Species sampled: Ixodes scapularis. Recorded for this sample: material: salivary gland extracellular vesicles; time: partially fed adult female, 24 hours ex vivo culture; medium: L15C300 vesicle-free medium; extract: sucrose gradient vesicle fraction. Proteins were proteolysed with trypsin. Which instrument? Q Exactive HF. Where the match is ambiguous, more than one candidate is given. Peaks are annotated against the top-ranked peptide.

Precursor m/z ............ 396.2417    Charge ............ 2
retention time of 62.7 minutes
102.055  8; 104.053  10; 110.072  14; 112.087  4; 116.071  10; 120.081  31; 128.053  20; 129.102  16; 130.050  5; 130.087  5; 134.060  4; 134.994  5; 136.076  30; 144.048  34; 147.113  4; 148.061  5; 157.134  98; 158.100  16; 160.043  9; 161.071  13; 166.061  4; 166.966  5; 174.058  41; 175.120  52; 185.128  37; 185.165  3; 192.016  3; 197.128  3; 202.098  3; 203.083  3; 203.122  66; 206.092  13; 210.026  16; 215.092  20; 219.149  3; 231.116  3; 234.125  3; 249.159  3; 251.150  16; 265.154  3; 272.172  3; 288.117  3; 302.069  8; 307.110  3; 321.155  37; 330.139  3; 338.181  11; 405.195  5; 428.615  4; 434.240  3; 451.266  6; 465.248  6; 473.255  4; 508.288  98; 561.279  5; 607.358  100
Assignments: y5 607.358; a2 157.134; y4 508.288; y1 175.120; y2-NH3 321.155; b2 185.128; immonium Y 136.076; y2 338.181; y3 451.266; immonium R-NH3 112.087; y3-NH3 434.240
Candidate sequences:
1. ALVGIYR (prob. 0.95)
Elemental formula: C37H62N10O9 | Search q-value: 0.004 | From protein: Actin depolymerizing factor, putative (8053400, B7PMY6) | Taxon: Ixodes scapularis | Precursor neutral mass: 790.469 Da | Order not shown by the fragments: A1-L2